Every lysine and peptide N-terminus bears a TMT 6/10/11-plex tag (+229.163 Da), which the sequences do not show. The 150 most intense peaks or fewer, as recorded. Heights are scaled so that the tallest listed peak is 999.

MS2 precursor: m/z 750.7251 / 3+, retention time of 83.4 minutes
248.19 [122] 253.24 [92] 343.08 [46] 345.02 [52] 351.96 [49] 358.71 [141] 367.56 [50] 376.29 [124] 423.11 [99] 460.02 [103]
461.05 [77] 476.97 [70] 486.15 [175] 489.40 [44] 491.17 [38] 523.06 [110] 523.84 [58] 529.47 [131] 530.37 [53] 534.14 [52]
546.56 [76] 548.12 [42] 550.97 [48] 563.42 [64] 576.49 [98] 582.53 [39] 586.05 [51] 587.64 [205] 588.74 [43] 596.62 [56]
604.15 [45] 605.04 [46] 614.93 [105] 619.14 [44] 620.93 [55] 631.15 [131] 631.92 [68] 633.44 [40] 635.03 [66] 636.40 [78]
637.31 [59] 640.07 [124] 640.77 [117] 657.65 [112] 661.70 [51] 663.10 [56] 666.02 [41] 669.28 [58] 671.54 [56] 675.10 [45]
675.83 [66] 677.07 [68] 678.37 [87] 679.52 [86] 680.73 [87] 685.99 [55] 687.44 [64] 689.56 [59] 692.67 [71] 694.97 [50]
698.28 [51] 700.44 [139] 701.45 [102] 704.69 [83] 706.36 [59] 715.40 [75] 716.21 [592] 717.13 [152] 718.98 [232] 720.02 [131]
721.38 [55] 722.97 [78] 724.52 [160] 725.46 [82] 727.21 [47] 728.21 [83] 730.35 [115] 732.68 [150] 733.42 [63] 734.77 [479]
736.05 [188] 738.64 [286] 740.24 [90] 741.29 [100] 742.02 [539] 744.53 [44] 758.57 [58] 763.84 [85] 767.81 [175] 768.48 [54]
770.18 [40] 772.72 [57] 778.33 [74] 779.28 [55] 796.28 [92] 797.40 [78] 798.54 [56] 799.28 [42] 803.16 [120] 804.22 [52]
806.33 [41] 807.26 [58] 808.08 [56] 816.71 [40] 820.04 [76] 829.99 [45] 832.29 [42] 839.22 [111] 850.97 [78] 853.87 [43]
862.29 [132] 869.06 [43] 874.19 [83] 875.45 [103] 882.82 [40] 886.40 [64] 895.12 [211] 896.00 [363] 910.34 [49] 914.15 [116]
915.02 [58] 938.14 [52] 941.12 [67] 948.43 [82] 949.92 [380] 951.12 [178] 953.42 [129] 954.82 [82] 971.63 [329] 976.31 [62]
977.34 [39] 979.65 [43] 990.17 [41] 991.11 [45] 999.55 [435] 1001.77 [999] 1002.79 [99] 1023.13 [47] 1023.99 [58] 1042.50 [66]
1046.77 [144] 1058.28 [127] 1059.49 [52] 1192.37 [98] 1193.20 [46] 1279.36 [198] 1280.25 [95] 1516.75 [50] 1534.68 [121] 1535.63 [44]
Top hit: YDLIQNSESPASPPVAVPH
Confidence in the match: very strong
Elemental formula: C98[13C]4H157N24[15N]O32
Precursor error: +0.2 ppm
Explained intensity: 27%
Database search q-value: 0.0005
Protein: Trinucleotide repeat-containing gene 6C protein (TNRC6C, Q9HCJ0)
Protein's organism: Homo sapiens
Measured neutral mass: 2249.153 Da
Peptide ends: one end was not made by the enzyme
Peak assignments: 351.96 -> y3; 423.11 -> y4; 486.15 -> y10^2; 529.47 -> y11^2; 619.14 -> y6; 631.15 -> b9-H2O^2; 640.07 -> b9^2; 716.21 -> y7; 717.13 -> y7 M+1; 724.52 -> b11^2; 767.81 -> b12^2; 803.16 -> y8; 804.22 -> y8 M+1; 862.29 -> b5; 874.19 -> y9; 949.92 -> b16^2; 971.63 -> y10; 976.31 -> b6; 977.34 -> b6 M+1; 999.55 -> b17^2; 1058.28 -> y11; 1192.37 -> b8; 1193.20 -> b8 M+1; 1279.36 -> b9; 1280.25 -> b9 M+1; 1534.68 -> b12; 1535.63 -> b12 M+1

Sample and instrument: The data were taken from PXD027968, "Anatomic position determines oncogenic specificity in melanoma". Organism of origin: Homo sapiens. Experimental condition: strain: WM3918; material: melanoma cells; genotype: CRKL overexpression; extract: anti-V5 immunoprecipitation; multiplexed groups: V5-tagged CRKL bait (6 replicates) and untagged CRKL control (5 replicates). Proteolysis: trypsin. Spectra from Orbitrap Fusion Lumos, fragmentation method CID. Fragment tolerance: 0.5 m/z.